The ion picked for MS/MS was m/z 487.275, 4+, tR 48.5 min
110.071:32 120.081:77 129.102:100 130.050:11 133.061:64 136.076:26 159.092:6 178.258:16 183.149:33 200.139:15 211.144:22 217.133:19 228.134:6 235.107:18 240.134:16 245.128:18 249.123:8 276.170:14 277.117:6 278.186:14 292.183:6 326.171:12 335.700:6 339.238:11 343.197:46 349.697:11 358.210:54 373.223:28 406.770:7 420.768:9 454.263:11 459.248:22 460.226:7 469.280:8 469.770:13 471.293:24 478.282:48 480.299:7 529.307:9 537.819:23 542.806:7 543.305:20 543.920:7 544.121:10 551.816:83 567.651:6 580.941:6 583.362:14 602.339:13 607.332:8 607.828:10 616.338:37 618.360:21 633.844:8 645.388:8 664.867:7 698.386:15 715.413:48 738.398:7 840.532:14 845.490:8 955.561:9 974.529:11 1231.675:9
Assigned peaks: y1 +N at 133.061, y3 +PI at 343.197, y4 +K at 471.293, y5 +F at 618.360, y6 +P at 715.413, y6^2 at 358.210, b7 at 840.532, b7^2 at 420.768, b8 +D at 955.561, b8^2 at 478.282, b9^2 +F at 551.816, b10 +E at 1231.675, b10^2 at 616.338, b11^2 +P at 664.867, b12^2 +F at 738.398, b14^3 +KP at 567.651, y2-H2O at 228.134, y3-NH3 at 326.171, y4-NH3 at 454.263, y6-NH3 at 698.386, y6-NH3^2 at 349.697, b2-H2O at 240.134, b8-H2O^2 at 469.280, b8-NH3^2 at 469.770, b9-H2O^2 at 542.806, b9-NH3^2 at 543.305, b10-H2O^2 at 607.332, b10-NH3^2 at 607.828, int(PI-CO) at 183.149, int(PI) at 211.144, int(PF-CO) at 217.133, int(PF) at 245.128, int(FE-CO) at 249.123, int(FK) at 276.170, int(FE) at 277.117, int(KPI) at 339.238, int(PFK) at 373.223, int(PFKPI) at 583.362, F immonium at 120.081
Match: KEKKVNIDFEPFKPIN, probability 99%
Modifications: none
Formula: C91H144N22O25
Monoisotopic mass: 1945.0673 Da
Intensity explained: 69%
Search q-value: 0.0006
Protein match: Eukaryotic peptide chain release factor subunit 1 (ETF1, P62495)
Position in protein: 106-121
Precursor neutral mass: 1945.071 Da
Order taken from the database: K1-I7

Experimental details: Sample from Homo sapiens. Note that the peptides were measured with no protease digestion. These are HCD spectra acquired on Orbitrap Fusion Lumos.